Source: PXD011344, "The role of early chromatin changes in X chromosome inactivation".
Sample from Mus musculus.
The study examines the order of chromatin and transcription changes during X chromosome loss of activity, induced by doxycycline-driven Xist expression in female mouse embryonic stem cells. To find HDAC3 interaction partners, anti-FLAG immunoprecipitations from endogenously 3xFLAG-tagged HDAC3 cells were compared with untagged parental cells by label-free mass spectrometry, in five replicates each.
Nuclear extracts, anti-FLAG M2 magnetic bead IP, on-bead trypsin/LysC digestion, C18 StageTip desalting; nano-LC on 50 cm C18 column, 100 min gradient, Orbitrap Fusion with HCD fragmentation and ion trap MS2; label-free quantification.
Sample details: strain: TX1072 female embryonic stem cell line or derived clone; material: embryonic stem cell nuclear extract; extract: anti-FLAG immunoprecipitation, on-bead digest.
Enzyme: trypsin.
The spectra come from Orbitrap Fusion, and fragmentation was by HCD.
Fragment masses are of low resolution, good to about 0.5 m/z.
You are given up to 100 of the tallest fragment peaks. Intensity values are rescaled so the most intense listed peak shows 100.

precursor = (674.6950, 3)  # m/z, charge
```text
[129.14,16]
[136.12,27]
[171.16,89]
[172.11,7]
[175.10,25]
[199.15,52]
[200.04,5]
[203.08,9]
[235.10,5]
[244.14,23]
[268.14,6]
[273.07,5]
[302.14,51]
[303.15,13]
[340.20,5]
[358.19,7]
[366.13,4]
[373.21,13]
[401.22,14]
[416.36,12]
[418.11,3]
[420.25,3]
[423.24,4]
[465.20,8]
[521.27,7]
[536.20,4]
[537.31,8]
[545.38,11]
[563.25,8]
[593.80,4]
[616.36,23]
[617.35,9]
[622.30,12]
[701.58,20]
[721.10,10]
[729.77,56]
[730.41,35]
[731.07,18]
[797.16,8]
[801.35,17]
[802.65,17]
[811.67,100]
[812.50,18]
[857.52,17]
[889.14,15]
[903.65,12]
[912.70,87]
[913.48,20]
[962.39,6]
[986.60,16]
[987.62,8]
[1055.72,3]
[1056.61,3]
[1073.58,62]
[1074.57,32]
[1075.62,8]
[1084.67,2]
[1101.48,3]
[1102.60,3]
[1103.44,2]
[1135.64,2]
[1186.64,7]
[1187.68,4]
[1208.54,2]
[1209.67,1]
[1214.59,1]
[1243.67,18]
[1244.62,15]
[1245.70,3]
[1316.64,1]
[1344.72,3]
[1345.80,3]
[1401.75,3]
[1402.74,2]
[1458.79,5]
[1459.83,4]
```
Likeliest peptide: VVCVYGGTGISEQIAELKR
Estimated confidence: firm, 99%
Error: +0.8 ppm; Intensity explained: 75%; Cleavages seen: 16 of 18; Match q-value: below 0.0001; From protein: Probable ATP-dependent RNA helicase DDX46 (Ddx46, Q569Z5); Precursor neutral mass: 2021.063 Da; Residues the ladder does not order: Q13-I14
Labelled peaks: 136.12 (imm. Y) | 171.16 (a2) | 175.10 (y1) | 199.15 (b2) | 273.07 (y4^2) | 302.14 (b3) | 303.15 (y2) | 373.21 (a4) | 401.22 (b4) | 416.36 (y3) | 537.31 (y9^2) | 545.38 (y4) | 593.80 (y10^2) | 616.36 (y5) | 617.35 (y5 iso1) | 622.30 (y11^2) | 701.58 (y13^2) | 721.10 (y14-18^2) | 729.77 (y14^2) | 802.65 (y15-18^2) | 811.67 (y15^2) | 857.52 (y7) | 903.65 (y17-18^2) | 912.70 (y17^2) | 986.60 (y8) | 987.62 (y8 iso1) | 1056.61 (y9-17) | 1073.58 (y9) | 1074.57 (y9 iso1) | 1186.64 (y10) | 1187.68 (y10 iso1) | 1243.67 (y11) | 1244.62 (y11 iso1) | 1344.72 (y12) | 1345.80 (y12 iso1) | 1401.75 (y13) | 1402.74 (y13 iso1) | 1458.79 (y14) | 1459.83 (y14 iso1)